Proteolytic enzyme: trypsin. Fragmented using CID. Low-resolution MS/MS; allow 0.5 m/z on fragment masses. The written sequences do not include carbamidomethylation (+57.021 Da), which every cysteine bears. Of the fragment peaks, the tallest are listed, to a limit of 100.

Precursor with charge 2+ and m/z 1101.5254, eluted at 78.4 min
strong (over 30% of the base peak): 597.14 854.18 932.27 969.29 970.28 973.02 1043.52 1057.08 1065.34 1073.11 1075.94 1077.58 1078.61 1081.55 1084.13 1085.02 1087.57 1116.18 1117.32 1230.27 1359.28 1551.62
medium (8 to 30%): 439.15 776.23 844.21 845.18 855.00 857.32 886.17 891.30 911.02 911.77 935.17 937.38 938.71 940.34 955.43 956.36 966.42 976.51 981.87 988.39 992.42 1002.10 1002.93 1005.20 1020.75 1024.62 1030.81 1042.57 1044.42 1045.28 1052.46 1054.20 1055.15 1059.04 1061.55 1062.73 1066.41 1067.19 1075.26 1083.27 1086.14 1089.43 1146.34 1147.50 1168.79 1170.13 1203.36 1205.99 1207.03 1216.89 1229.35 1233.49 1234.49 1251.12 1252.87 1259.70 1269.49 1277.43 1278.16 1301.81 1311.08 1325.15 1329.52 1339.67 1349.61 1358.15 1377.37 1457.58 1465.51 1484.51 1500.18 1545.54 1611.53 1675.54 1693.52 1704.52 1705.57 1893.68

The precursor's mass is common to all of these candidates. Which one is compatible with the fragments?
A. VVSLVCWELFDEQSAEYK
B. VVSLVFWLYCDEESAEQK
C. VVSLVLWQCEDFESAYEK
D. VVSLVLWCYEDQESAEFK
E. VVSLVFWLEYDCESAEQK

Chosen: A (VVSLVCWELFDEQSAEYK). Totals of matched b and y ions: 14 for A, 4 for B, 9 for C, 3 for D and 5 for E.

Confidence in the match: almost certain
Assigned peaks:
439.15	y3 +EYK
597.14	y5 +SA
854.18	y7 +EQ
969.29	y8 +D
1116.18	y9 +F
1229.35	y10 +L
1704.52	y13 +CWE
844.21	b7
1233.49	b10 +ELF
1675.54	b14-NH3
970.28	y8+i
1117.32	y9+i
1234.49	b10+i
1705.57	y13+i